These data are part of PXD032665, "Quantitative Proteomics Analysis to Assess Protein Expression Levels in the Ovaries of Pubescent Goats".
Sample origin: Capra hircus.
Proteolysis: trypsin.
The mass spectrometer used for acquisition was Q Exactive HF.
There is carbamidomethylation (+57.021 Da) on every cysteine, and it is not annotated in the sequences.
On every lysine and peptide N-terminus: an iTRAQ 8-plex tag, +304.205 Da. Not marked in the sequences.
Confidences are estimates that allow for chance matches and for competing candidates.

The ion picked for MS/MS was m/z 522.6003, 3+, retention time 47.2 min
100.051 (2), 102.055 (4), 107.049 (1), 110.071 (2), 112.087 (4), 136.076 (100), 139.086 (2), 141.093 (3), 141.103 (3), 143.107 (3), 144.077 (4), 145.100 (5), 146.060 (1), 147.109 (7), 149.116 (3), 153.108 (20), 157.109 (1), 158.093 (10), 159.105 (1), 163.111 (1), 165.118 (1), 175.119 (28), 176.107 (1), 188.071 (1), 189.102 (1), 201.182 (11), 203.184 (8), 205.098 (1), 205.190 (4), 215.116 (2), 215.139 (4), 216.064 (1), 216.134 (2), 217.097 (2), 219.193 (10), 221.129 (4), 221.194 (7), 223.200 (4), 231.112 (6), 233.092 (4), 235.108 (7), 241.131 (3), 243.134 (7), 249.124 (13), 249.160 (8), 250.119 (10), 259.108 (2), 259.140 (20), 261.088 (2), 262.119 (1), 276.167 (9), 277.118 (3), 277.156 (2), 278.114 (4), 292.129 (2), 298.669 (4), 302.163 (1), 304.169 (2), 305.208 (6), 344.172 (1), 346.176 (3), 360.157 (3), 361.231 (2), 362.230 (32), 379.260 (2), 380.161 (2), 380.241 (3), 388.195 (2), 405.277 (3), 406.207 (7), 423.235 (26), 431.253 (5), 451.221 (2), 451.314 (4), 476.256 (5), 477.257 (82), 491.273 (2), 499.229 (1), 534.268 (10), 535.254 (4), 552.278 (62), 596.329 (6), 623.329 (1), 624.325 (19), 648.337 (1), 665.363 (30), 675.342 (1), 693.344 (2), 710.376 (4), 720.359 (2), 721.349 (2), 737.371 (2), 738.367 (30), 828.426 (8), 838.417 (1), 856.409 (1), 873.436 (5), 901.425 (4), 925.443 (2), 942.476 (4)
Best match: GN(deam)FNYIEFTR (almost certain)
Modified residues: deamidation on N2 | Elemental formula: C65[13C]7H104N17[15N]O21 | Monoisotopic mass: 1564.7829 Da | Precursor error: -2.4 ppm | Matched intensity: 75% | Backbone bonds with an ion: 9 of 9 | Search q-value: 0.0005 | Order taken from the database: none
Annotated peaks:
y1	175.12
y2	276.17
y3	423.24
y4	552.28
y5	665.36
y6	828.43
y7	942.48
b1	362.23
b2	477.26
b3	624.33
b4	738.37
b5	901.43
y1-H2O	157.11
y1-NH3	158.09
y2-NH3	259.14
y3-NH3	406.21
y4-H2O	534.27
y4-NH3	535.25
y5-NH3	648.34
y7-NH3	925.44
b4-H2O	720.36
b4-NH3	721.35
a3	596.33
a4	710.38
a5	873.44
internal IE-CO	215.14
internal FT-CO	221.13
internal FT-H2O	231.11
internal IE	243.13
internal FT	249.12
internal YI-CO	249.16
internal NY-CO	250.12
internal EF-H2O	259.11
internal FN	262.12
internal EF	277.12
internal YI	277.16
internal NY	278.11
imm(E)	102.06
imm(R-NH3)	112.09
imm(Y)	136.08